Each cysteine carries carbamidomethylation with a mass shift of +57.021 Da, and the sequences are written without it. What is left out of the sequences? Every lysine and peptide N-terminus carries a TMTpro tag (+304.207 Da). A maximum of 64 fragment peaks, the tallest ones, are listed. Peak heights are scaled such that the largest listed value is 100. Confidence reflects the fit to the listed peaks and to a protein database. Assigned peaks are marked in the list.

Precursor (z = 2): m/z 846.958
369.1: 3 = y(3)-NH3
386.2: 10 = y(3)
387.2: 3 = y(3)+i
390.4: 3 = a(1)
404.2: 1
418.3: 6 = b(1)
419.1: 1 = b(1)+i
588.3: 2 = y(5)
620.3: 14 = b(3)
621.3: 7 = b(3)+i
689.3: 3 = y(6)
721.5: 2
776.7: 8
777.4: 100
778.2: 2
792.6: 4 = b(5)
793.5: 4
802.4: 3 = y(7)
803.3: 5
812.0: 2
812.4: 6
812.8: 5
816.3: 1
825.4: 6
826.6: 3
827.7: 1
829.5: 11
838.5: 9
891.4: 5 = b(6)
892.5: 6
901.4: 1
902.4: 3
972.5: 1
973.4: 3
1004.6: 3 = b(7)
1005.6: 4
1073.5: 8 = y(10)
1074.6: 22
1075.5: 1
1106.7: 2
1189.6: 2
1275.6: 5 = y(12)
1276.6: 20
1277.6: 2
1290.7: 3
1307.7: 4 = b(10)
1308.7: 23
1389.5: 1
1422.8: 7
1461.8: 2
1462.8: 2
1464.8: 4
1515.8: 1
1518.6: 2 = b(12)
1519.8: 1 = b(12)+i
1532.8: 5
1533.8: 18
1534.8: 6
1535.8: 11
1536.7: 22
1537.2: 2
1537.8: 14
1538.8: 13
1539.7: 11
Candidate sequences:
#1 LSDTAVLTSDNPR - highly likely, 90%
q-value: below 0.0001
Neutral mass: 1691.901 Da

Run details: The specimen is from Streptomyces formicae. Conditions of this sample: material: whole-cell biomass; medium: SFM agar; time: 5 days growth. For digestion, trypsin was used. Peptides were fragmented with CID and the spectra were recorded on Orbitrap Eclipse. Low-resolution MS/MS; allow 0.5 m/z on fragment masses.